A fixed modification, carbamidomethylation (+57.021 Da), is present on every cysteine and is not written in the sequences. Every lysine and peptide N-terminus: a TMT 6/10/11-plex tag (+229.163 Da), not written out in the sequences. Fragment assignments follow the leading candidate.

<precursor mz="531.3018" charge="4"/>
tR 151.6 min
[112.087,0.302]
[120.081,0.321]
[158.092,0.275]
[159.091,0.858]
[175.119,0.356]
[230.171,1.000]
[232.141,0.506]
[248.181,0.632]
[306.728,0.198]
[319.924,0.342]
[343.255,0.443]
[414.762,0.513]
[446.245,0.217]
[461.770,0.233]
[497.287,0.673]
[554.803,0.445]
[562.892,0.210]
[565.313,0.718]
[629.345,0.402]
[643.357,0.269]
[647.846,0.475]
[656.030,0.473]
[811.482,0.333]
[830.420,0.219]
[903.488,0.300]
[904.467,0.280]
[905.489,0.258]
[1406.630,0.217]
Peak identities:
175.119	y1 +R
232.141	y2 +G
461.770	y6(2+)
497.287	y7(2+) +A
554.803	y8(2+) +D
647.846	y9(2+) +W
343.255	b1 +I
306.728	b3(2+) +IR
414.762	b5(2+) +TD
565.313	b7(2+) +WD
629.345	b9(2+) +AG
158.092	y1-17
811.482	b5-17
112.087	R-17 immonium
120.081	F immonium
159.091	W immonium
230.171	whole tag
Peptide call: IIRTDWDAGFKEGR, near certain
Mods: only the fixed ones | Calculated mass: 2121.1737 Da | Matched intensity: 70% | Bond coverage: 9 of 13 | Taxon: Mus musculus | Order not shown by the fragments: I2-R3, T4-D5, F10-E12

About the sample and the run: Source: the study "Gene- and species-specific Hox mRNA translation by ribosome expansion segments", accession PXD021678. Sample source (organism): Mus musculus. Conditions of this sample: strain: C3H/10T1/2; material: cell lysate; extract: 4xS1m aptamer RNA pulldown, RNase A eluate. Protease for the digest: trypsin. MS/MS on LTQ Orbitrap Elite, fragmentation by HCD.